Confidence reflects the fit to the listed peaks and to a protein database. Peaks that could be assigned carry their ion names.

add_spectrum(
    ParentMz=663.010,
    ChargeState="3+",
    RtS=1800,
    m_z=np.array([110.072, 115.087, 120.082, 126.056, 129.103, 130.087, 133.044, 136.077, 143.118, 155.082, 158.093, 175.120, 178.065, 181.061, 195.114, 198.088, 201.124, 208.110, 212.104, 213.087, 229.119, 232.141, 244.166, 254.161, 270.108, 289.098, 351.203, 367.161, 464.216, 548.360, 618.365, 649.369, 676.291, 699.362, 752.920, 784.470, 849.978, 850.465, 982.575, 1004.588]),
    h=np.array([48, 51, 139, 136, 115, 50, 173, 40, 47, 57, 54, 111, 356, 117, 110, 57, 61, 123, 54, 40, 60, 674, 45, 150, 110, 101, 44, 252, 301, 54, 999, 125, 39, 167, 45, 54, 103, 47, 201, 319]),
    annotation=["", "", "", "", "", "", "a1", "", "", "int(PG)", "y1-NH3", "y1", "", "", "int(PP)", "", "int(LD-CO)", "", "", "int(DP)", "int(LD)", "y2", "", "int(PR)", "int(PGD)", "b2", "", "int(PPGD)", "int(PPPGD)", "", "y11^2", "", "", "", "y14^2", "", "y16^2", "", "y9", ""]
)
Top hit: C[Carbamidomethyl]QPPPGDPRPLQALLDGR, 0.90
PTMs: carbamidomethylation on C1; Formula: C85H139N27O26S; Intensity explained: 62%; Cleavages seen: 6 of 17; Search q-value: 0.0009; Residues the ladder does not order: C1-Q2, P5-D7, P8-R9, P10-D16

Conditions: enzyme=trypsin. Fragmentation by HCD; spectra measured on Q Exactive.